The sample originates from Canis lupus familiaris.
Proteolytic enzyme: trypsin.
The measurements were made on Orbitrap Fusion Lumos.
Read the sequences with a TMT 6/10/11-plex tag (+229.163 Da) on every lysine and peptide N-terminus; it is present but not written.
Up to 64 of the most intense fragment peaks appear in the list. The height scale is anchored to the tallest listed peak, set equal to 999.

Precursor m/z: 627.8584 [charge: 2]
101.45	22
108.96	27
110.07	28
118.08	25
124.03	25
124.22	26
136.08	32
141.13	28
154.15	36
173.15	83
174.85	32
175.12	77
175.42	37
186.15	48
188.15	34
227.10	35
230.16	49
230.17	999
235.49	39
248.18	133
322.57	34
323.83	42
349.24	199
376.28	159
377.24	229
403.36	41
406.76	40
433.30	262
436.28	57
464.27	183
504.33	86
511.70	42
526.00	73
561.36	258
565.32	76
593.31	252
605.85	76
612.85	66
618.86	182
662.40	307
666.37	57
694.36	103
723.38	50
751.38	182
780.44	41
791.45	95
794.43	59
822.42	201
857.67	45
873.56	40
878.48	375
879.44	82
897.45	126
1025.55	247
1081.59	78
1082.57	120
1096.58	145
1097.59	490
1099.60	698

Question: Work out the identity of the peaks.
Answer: 376.28 [y1], 433.30 [y2], 504.33 [y3], 561.36 [y4], 662.40 [y5], 791.45 [y6], 878.48 [y7], 377.24 [b1], 464.27 [b2], 593.31 [b3], 694.36 [b4], 751.38 [b5], 822.42 [b6], 879.44 [b7], 349.24 [a1], 436.28 [a2], 565.32 [a3], 794.43 [a6], 618.86 [p-H2O++], 230.17 [tag ion]

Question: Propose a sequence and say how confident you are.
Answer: FSETGAGK
How sure: secure, 99%
Alternatives: -

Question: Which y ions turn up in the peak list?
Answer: y1, y2, y3, y4, y5, y6 and y7.

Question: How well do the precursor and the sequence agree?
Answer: The mass error is +0.1 ppm, as the calculated m/z is 627.8583.